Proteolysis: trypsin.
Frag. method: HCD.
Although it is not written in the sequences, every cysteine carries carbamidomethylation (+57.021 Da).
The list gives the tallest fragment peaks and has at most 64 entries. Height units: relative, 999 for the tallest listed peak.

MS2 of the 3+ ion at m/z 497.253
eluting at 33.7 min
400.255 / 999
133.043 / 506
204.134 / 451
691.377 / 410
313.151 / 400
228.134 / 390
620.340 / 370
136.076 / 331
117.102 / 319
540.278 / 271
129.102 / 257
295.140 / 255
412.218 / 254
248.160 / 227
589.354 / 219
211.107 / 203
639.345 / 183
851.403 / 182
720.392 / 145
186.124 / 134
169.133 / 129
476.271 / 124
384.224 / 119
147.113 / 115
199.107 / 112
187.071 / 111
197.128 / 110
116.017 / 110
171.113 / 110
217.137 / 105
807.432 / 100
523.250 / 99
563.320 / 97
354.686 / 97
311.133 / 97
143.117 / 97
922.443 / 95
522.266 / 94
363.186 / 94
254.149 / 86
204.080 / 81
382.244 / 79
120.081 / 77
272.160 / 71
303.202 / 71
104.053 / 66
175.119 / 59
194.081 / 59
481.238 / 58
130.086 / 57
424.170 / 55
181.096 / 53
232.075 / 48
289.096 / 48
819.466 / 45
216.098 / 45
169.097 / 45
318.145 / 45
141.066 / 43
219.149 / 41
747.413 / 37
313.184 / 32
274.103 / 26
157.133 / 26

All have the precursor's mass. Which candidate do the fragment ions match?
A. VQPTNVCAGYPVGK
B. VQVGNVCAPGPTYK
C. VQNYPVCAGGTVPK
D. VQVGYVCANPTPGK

The peptide is VQPTNVCAGYPVGK (A).

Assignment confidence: 99%
Marked peaks: 129.102 = y1-H2O, 130.086 = y1-NH3, 133.043 = C(cam) immonium, 136.076 = Y immonium, 147.113 = y1, 169.133 = internal PV-CO, 171.113 = internal PT-CO, 181.096 = internal PT-H2O, 186.124 = y2-H2O, 197.128 = internal PV, 199.107 = internal PT, 204.080 = internal CA-CO, 204.134 = y2, 211.107 = b2-NH3, 216.098 = internal TN, 228.134 = b2, 232.075 = internal CA, 254.149 = internal PVG, 289.096 = internal CAG, 295.140 = internal PTN-H2O, 303.202 = y3, 313.151 = internal PTN, 318.145 = internal GYP, 382.244 = y4-H2O, 400.255 = y4, 412.218 = internal PTNV, 522.266 = b5-H2O, 523.250 = b5-NH3, 540.278 = b5, 563.320 = y5, 620.340 = y6, 639.345 = b6, 691.377 = y7, 851.403 = y8